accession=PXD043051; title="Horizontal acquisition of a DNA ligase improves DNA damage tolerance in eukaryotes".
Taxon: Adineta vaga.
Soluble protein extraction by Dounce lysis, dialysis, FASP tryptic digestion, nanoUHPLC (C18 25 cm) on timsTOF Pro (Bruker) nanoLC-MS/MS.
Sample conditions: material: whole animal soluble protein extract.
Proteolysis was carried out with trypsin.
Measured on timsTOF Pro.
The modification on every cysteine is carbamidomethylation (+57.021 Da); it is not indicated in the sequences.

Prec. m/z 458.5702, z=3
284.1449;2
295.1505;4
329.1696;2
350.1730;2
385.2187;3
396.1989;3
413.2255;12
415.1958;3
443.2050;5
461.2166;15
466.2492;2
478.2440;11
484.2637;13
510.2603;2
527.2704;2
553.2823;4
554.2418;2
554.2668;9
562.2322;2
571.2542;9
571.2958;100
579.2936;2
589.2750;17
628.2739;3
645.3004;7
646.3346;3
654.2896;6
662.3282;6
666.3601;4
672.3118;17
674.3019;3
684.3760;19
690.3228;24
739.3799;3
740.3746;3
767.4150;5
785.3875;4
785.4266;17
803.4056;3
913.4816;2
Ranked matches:
1) KGGSMQTISATHR 0.99
Modifications: none
Theoretical neutral mass: 1372.6881 Da
Precursor error: +0.5 ppm
Peak annotations:
284.1449;2 "?"
295.1505;4 "y2-NH3"
329.1696;2 "?"
350.1730;2 "?"
385.2187;3 "?"
396.1989;3 "y3-NH3"
413.2255;12 "y3"
415.1958;3 "?"
443.2050;5 "b5-H2O"
461.2166;15 "b5"
466.2492;2 "y4-H2O"
478.2440;11 "?"
484.2637;13 "y4"
510.2603;2 "?"
527.2704;2 "?"
553.2823;4 "y5-H2O"
554.2418;2 "?"
554.2668;9 "y5-NH3"
562.2322;2 "?"
571.2542;9 "?"
571.2958;100 "y5"
579.2936;2 "?"
589.2750;17 "b6"
628.2739;3 "?"
645.3004;7 "?"
646.3346;3 "?"
654.2896;6 "?"
662.3282;6 "a7"
666.3601;4 "y6-H2O"
672.3118;17 "b7-H2O"
674.3019;3 "?"
684.3760;19 "y6"
690.3228;24 "b7"
739.3799;3 "?"
740.3746;3 "?"
767.4150;5 "y7-H2O"
785.3875;4 "b8-H2O"
785.4266;17 "y7"
803.4056;3 "b8"
913.4816;2 "y8"